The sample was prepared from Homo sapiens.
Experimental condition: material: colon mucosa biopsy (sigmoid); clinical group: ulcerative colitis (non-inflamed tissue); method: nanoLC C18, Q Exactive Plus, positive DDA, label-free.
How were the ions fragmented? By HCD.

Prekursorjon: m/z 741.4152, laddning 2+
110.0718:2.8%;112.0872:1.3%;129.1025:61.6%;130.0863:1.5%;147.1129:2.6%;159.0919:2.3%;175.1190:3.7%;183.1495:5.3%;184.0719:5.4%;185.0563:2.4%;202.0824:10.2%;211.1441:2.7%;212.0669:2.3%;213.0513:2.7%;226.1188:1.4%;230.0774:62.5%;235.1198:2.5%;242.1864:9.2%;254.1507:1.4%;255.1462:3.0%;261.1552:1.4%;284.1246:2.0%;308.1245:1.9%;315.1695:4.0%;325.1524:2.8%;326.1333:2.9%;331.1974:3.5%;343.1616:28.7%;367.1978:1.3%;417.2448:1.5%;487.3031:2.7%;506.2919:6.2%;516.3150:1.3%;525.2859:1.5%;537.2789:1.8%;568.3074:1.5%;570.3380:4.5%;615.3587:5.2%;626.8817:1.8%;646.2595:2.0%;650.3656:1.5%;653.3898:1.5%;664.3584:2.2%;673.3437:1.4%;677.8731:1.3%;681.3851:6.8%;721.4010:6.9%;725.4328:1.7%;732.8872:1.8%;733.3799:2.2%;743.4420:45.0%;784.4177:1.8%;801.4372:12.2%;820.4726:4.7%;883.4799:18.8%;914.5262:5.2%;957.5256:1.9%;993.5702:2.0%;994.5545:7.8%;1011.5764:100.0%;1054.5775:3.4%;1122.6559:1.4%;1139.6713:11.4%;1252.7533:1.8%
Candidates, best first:
1. NDIKPIWQRPSK | firm, 99%
Monoisotopic mass: 1480.8150 Da | Precursor error: +0.5 ppm | Explained intensity: 74% | Protein: Endoplasmin (HSP90B1, P14625) | Residues: 337-348 | Protein's organism: Homo sapiens | Neutral mass: 1480.816 Da
Annotation:
  147.11 y1
  331.20 y3
  487.30 y4
  615.36 y5
  801.44 y6
  914.53 y7
  1011.58 y8
  506.29 y8 2+
  1139.67 y9
  570.34 y9 2+
  1252.75 y10
  626.88 y10 2+
  230.08 b2
  343.16 b3
  568.31 b5
  129.10 y1-H2O
  130.09 y1-NH3
  784.42 y6-NH3
  993.57 y8-H2O
  994.55 y8-NH3
  212.07 b2-H2O
  213.05 b2-NH3
  325.15 b3-H2O
  326.13 b3-NH3
  202.08 a2
  315.17 a3
  183.15 PI-CO internal
  211.14 PI internal
  242.19 IK internal
  525.29 PIWQ internal
  681.39 PIWQR internal
  112.09 Imm-R-NH3
  159.09 Imm-W